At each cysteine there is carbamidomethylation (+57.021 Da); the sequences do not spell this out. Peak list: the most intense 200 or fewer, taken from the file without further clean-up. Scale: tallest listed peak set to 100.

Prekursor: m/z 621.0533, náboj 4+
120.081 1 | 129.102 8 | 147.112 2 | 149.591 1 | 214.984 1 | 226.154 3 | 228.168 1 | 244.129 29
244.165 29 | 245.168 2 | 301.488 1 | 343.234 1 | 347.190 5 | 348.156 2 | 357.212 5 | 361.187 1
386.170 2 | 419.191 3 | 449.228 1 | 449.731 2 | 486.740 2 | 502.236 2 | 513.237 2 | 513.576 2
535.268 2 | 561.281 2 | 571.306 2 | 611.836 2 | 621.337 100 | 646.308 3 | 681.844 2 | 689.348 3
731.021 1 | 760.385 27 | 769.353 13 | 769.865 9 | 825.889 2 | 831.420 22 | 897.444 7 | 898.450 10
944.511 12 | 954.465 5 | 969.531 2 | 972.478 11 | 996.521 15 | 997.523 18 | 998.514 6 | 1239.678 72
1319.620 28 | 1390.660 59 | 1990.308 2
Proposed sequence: VKADRDEASP[Oxidation]YAAM[Oxidation]LAAQDVAEK
Probability correct: 0.55
Observed mass: 2480.184 Da
Fragment matches:
- b13, 1390.660
- b12, 1319.620
- y7, 760.385
- y8, 831.420
- b14++, 769.353
- y9, 944.511
- b9, 972.478
- y1-H2O, 129.102
- b9-H2O, 954.465
- y3, 347.190
- y6, 689.348
- internal P[Oxidation]YAA, 419.191
- y5, 561.281
- b9++, 486.740
- y1, 147.112
- b15++, 825.889
- internal P[Oxidation]YA, 348.156
- b14+++, 513.237
- b14+++ isotope, 513.576
- b2, 228.168

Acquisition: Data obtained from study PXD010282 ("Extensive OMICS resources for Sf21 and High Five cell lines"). The study covers Spodoptera frugiperda and Trichoplusia ni. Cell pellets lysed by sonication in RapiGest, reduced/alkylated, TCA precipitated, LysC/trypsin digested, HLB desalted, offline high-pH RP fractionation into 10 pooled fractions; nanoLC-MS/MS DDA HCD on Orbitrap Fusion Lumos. Sample details: strain: High Five; material: cells; extract: tryptic peptides, high pH reversed-phase prefractionated; method: MaxQuant Andromeda peak list, HCD FTMS. Digested with trypsin. Note that fragments of known charge are reported as if singly charged.